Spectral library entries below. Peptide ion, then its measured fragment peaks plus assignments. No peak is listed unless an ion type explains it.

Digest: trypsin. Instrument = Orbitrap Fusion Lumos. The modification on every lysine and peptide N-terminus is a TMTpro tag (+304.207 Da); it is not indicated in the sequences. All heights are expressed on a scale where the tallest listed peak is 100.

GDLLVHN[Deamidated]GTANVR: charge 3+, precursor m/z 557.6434
110.071 = 56% imm(H)
175.119 = 14% y1
214.118 = 2% internal NV
237.135 = 5% internal VH
253.093 = 12% internal HN[Deamidated]
257.160 = 3% y2-NH3
274.187 = 3% y2
352.162 = 2% internal VHN[Deamidated]
362.236 = 4% b1
371.204 = 3% y3-NH3
388.229 = 2% y3
426.208 = 14% y8-H2O++
435.214 = 36% y8++
459.266 = 5% y4
477.262 = 60% b2
527.796 = 4% b7++
562.355 = 8% a3
590.346 = 89% b3
600.311 = 4% y6-NH3
617.335 = 76% y6
699.369 = 5% b11++
699.870 = 5% b11++ iso1
703.430 = 95% b4
714.354 = 10% y7-H2O
715.338 = 15% y7-NH3
732.362 = 100% y7
774.506 = 5% a5
802.500 = 38% b5
851.409 = 4% y8-H2O
869.420 = 46% y8
951.465 = 2% y9-NH3
968.487 = 12% y9
1081.577 = 4% y10
Assignment confidence: 0.99

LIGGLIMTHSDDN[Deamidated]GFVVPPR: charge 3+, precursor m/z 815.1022
110.071 = 42% imm(H)
239.113 = 7% internal TH
255.145 = 5% y2-NH3
305.214 = 13% cleaved tag
341.218 = 6% internal IGGL
352.197 = 29% y3-NH3
369.224 = 76% y3
390.305 = 8% a1
418.298 = 33% b1
468.292 = 11% y4
531.384 = 14% b2
567.361 = 8% y5
588.403 = 6% b3
620.867 = 6% b9++
645.425 = 50% b4
670.817 = 17% y12++
721.904 = 5% b11++
730.513 = 18% a5
758.509 = 100% b5
771.448 = 72% y7
779.419 = 8% b12++
809.432 = 18% precursor-NH3+++
836.931 = 10% b13++
871.593 = 63% b6
886.476 = 34% y8
938.973 = 11% b15++
1001.503 = 21% y9
1002.636 = 21% b7
1038.039 = 5% b17++
1085.665 = 7% b8-H2O
1103.681 = 22% b8
1116.534 = 20% y10
1203.560 = 60% y11
1340.621 = 22% y12
1441.668 = 11% y13
1442.672 = 13% y13 iso1
1572.710 = 11% y14
1912.905 = 5% y18
Assignment confidence: 0.99

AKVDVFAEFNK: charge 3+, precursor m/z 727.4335
305.214 = 27% cleaved tag
348.257 = 4% a1
376.251 = 18% b1
404.778 = 8% b2++
451.320 = 32% y1
454.313 = 10% b3++
511.827 = 100% b4++
548.335 = 4% y2-NH3
561.361 = 34% b5++
565.362 = 36% y2
634.896 = 30% b6++
670.414 = 24% b7++
712.430 = 38% y3
721.436 = 6% precursor-H2O+++
721.762 = 9% precursor-NH3+++
734.936 = 31% b8++
841.472 = 20% y4
912.511 = 24% y5
1022.645 = 12% b4
1059.578 = 16% y6
1121.706 = 8% b5
1158.651 = 15% y7
1268.791 = 4% b6
1273.672 = 8% y8
1339.824 = 5% b7
1468.858 = 4% b8
1469.859 = 6% b8 iso1
Assignment confidence: 0.99